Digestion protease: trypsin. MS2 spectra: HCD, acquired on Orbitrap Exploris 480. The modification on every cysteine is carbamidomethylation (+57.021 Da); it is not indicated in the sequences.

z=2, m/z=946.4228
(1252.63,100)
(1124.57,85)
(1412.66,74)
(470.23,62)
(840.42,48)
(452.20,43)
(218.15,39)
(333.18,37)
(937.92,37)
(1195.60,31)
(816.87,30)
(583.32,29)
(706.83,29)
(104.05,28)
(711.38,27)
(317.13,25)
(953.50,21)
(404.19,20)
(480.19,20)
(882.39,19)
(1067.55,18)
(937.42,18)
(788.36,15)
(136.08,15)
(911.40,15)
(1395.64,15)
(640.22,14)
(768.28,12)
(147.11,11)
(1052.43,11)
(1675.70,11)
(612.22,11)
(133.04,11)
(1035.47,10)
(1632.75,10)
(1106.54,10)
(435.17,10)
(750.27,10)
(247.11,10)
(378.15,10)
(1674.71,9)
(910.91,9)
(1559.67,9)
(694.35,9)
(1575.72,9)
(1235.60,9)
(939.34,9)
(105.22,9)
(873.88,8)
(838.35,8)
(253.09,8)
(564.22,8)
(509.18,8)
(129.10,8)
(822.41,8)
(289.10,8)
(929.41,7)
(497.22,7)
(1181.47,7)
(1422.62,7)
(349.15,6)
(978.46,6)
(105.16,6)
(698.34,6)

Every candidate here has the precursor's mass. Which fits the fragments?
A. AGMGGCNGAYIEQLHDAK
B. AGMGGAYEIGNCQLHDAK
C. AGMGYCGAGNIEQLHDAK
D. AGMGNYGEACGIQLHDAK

The answer is C. Compare the matched b and y ions: 21 for A, 17 for B, 30 for C and 17 for D.

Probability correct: 99%
Matched peaks:
imm. M: 104.05
y1-H2O: 129.10
imm. C(cam): 133.04
imm. Y: 136.08
y1: 147.11
y2: 218.15
internal HD: 253.09
internal CGA: 289.10
b4: 317.13
y3: 333.18
a5: 452.20
y4: 470.23
b5: 480.19
y5: 583.32
a6: 612.22
b6: 640.22
y6-NH3: 694.35
y13²⁺: 706.83
y6: 711.38
b8-H2O: 750.27
b8: 768.28
y14²⁺: 788.36
y15²⁺: 816.87
y7-H2O: 822.41
y7: 840.42
y16-NH3²⁺: 873.88
y16²⁺: 882.39
y17²⁺: 910.91
y17²⁺+i: 911.40
p-H2O²⁺: 937.42
p-NH3²⁺: 937.92
b10: 939.34
y8: 953.50
b11: 1052.43
y9: 1067.55
y10: 1124.57
b12: 1181.47
y11: 1195.60
y12-NH3: 1235.60
y12: 1252.63
y13-NH3: 1395.64
y13: 1412.66
b14: 1422.62
b15: 1559.67
y14: 1575.72
y15: 1632.75
b16: 1674.71
b16+i: 1675.70